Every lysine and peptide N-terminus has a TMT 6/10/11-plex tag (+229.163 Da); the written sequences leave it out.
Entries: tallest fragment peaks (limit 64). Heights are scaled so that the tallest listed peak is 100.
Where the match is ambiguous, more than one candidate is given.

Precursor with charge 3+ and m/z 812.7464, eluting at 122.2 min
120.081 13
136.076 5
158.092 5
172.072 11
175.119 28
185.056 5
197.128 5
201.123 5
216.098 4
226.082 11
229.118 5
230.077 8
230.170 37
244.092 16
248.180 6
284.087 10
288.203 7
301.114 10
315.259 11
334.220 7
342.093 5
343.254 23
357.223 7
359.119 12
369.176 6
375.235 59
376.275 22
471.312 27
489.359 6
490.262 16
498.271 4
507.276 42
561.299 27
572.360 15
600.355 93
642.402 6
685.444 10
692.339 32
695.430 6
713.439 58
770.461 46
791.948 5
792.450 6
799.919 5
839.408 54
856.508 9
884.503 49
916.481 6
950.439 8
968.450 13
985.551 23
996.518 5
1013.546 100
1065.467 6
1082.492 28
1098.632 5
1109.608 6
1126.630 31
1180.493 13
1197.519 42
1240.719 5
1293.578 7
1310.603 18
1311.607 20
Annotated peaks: 175.119 [y1 +R], 288.203 [y2 +I], 375.235 [y3 +S], 490.262 [y4 +D], 561.299 [y5 +A], 692.339 [y6 +M], 839.408 [y7 +F], 968.450 [y8 +E], 1082.492 [y9 +N], 1197.519 [y10 +D], 1310.603 [y11 +I], 343.254 [b1 +I], 471.312 [b2 +Q], 600.355 [b3 +E], 713.439 [b4 +I], 770.461 [b5 +G], 884.503 [b6 +N], 1013.546 [b7 +E], 1126.630 [b8 +L], 158.092 [y1-NH3], 357.223 [y3-H2O], 950.439 [y8-H2O], 1065.467 [y9-NH3], 1180.493 [y10-NH3], 1293.578 [y11-NH3], 695.430 [b4-H2O], 996.518 [b7-NH3], 1109.608 [b8-NH3], 315.259 [a1], 572.360 [a3], 685.444 [a4], 856.508 [a6], 985.551 [a7], 1098.632 [a8], 172.072 [int(GN)], 201.123 [int(SI)], 216.098 [int(NE-CO)], 226.082 [int(NE-H2O)], 229.118 [int(ID)], 230.077 [int(DN)], 244.092 [int(NE)], 301.114 [int(GNE)], 359.119 [int(DNE)], 120.081 [immonium F], 230.170 [tag ion], 1311.607 [y11 13C]
Candidates, best first:
  IQEIGNELIDNEFMADSIR	99%
Share of listed intensity explained: 87%
Bonds covered: 18 of 18

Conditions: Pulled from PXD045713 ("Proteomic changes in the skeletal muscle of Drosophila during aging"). The sample analysed here came from Drosophila melanogaster. Sample conditions: run type: fraction series; strain: w1118; material: thorax (skeletal muscle), male; mixed conditions: age 1 week and 8 weeks; fraction: 12. The sample was digested using trypsin. The spectra come from Orbitrap Fusion, and fragmentation was by HCD.